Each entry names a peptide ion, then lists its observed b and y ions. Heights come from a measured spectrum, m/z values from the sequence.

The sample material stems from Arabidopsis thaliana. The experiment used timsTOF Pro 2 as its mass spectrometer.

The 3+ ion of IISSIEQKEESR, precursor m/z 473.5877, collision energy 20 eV
520.236[0.51] (y4)
553.278[0.72] (y9(2+))
596.794[1.00] (y10(2+))
648.331[0.45] (y5)
653.336[0.72] (y11(2+))
776.390[0.66] (y6)
905.432[0.51] (y7)

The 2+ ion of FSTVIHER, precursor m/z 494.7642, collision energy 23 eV
304.162[0.66] (y2)
435.224[0.52] (b4)
441.220[0.77] (y3)
554.305[0.90] (y4)
653.373[1.00] (y5)
754.421[0.77] (y6)
841.453[0.38] (y7)

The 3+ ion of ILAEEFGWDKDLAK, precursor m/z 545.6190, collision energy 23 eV
540.280[0.64] (y9(2+))
574.356[0.58] (y5)
604.801[0.88] (y10(2+))
652.812[0.75] (b11(2+))
669.322[0.91] (y11(2+))
704.841[0.58] (y12(2+))
761.383[1.00] (y13(2+))
875.462[0.58] (y7)
932.484[0.64] (y8)
1079.552[0.39] (y9)
1208.595[0.38] (y10)

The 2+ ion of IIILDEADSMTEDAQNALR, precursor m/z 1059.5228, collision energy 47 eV
359.240[0.64] (y3)
453.344[0.55] (b4)
473.283[0.49] (y4)
568.370[0.26] (b5)
601.342[0.56] (y5)
672.379[0.34] (y6)
697.413[1.00] (b6)
768.450[0.07] (b7)
787.406[0.82] (y7)
916.448[0.85] (y8)
970.509[0.72] (b9)
1017.496[0.65] (y9)
1101.550[0.43] (b10)
1235.568[0.51] (y11)
1350.595[0.57] (y12)
1446.667[0.48] (b13)
1550.675[0.24] (y14)